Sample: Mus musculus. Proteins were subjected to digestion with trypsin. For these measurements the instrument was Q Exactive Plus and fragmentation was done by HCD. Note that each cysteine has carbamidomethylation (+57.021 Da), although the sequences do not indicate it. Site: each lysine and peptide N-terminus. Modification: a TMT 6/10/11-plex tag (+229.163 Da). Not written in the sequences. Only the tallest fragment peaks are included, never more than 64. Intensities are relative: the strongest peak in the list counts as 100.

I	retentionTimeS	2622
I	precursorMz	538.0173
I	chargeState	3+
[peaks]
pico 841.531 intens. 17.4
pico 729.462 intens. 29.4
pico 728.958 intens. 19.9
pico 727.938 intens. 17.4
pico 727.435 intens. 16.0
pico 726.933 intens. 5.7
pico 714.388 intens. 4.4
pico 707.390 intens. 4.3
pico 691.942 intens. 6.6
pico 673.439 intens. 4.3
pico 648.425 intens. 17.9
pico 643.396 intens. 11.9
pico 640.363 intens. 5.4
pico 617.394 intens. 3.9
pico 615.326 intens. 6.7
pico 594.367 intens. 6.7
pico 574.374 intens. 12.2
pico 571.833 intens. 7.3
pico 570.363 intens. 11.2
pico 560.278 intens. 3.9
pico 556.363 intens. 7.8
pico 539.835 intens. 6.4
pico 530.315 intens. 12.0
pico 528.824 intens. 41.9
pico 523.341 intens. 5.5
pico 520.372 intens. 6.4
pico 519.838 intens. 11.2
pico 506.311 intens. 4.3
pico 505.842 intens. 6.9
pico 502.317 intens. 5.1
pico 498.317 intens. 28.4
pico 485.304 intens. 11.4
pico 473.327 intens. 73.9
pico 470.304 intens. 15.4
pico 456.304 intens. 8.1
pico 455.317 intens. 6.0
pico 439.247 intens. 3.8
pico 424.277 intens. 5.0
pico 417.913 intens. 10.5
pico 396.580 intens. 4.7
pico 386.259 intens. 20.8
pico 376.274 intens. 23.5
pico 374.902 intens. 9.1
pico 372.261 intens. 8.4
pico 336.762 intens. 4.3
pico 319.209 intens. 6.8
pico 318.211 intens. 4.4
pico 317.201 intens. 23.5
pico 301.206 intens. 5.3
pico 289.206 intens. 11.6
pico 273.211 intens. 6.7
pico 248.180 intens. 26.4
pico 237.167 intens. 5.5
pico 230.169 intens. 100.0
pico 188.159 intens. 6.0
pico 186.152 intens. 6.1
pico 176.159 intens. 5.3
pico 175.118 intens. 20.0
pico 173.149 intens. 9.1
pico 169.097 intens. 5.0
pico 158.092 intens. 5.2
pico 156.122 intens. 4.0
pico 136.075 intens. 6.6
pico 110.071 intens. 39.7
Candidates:
#1 SPKPAVTPK | 0.99
Chemical formula: C66[13C]12H133N14[15N]3O18 | Monoisotopic mass: 1611.0328 Da | Precursor error: -1.7 ppm | Intensity explained: 44% | Backbone bonds with an ion: 6 of 8 | Protein match: Nucleolar and coiled-body phosphoprotein 1 (Nolc1, E9Q5C9) | Neutral mass: 1611.030 Da
Labelled peaks: y1 (376.274); y2 (473.327); y2(2+) (237.167); y3 (574.374); y4 (673.439); y6 (841.531); y8(2+) (648.425); b1 (317.201); b3(2+) (386.259); b5(2+) (470.304); b6(2+) (519.838); b7(2+) (570.363); y2-18 (455.317); y2-17 (456.304); y3-18 (556.363); a1 (289.206); whole tag (230.169)